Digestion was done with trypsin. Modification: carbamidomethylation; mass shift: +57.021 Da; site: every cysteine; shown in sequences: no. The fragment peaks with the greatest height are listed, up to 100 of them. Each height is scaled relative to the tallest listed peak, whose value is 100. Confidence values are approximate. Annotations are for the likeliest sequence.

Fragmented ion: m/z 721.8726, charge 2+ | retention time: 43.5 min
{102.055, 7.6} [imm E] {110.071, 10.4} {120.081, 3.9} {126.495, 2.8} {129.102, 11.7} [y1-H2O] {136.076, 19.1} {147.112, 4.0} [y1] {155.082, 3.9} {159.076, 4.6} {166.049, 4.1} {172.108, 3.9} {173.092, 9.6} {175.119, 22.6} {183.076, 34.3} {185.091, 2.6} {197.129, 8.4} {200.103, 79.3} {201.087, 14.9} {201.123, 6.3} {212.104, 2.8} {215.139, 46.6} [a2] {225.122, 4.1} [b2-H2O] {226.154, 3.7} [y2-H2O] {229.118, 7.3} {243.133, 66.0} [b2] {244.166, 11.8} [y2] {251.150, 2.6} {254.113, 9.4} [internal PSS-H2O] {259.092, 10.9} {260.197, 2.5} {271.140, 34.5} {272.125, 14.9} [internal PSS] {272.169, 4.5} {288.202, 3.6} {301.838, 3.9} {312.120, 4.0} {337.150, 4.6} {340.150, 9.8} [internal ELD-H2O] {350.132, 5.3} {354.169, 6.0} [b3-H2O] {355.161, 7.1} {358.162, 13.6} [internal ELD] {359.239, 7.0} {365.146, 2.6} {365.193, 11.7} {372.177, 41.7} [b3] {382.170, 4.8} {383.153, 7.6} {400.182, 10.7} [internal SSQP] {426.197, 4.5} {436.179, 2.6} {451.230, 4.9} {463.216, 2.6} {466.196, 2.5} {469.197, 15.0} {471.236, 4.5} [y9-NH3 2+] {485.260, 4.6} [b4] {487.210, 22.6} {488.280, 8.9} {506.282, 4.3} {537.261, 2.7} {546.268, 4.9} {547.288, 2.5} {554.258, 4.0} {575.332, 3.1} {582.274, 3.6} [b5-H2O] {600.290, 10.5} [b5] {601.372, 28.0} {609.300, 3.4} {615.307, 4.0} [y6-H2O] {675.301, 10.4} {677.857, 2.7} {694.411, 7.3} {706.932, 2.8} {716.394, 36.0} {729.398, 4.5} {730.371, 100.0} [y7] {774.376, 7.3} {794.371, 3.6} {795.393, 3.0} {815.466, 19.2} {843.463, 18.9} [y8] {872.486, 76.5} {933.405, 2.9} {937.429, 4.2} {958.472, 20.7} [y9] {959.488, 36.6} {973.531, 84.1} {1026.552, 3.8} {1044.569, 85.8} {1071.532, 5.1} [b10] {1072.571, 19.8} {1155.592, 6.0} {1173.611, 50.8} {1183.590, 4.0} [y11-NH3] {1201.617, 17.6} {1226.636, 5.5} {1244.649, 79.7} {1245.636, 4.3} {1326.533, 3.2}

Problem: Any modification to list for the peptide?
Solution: No reportable modification.

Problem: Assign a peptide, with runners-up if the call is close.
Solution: LEELDLPSSSQPK
Estimated confidence: very high

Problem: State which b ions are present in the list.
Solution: b2, b3, b4, b5 and b10.

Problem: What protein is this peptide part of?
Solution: GST N-terminal domain-containing protein (SMACR_04035, A0A8S8ZZK8), residues 84 to 96.

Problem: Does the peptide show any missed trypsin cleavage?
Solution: There are none.